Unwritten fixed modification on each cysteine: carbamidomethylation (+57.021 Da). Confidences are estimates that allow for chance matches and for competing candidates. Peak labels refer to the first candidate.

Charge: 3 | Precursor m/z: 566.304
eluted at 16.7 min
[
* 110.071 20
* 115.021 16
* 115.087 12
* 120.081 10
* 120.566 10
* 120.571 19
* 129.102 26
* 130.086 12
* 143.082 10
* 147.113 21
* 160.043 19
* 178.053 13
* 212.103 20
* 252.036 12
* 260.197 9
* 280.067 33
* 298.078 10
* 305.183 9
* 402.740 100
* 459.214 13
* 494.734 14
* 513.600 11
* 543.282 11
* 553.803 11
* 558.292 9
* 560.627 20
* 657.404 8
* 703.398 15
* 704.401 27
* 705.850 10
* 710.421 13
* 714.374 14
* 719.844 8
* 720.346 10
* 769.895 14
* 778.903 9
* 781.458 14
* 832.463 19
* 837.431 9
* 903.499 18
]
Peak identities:
immonium H 110.071
a2 115.087
y1-H2O 129.102
y1-NH3 130.086
b2 143.082
y1 147.113
y2 260.197
p-NH3(3+) 560.627
y6 710.421
y7 781.458
Rank 1: AAQEKHNHALEAHLK [high, 90%]
Modifications: none | Molecular formula: C73H117N25O22 | Cleavages seen: 5 of 14 | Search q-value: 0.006 | Protein: Chromosome condensation protein dpy-27 (dpy-27, P48996) | Residues: 792-806 | Taxon: Caenorhabditis elegans | Neutral mass: 1695.890 Da

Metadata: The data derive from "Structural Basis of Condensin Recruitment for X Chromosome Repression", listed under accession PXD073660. Derived from Caenorhabditis elegans. Sample conditions: treatment: BS3 cross-linking; dose: 0.5 mM BS3; extract: in-gel trypsin digest of cross-linked bands. Proteolysis: trypsin. Measured on Orbitrap Ascend.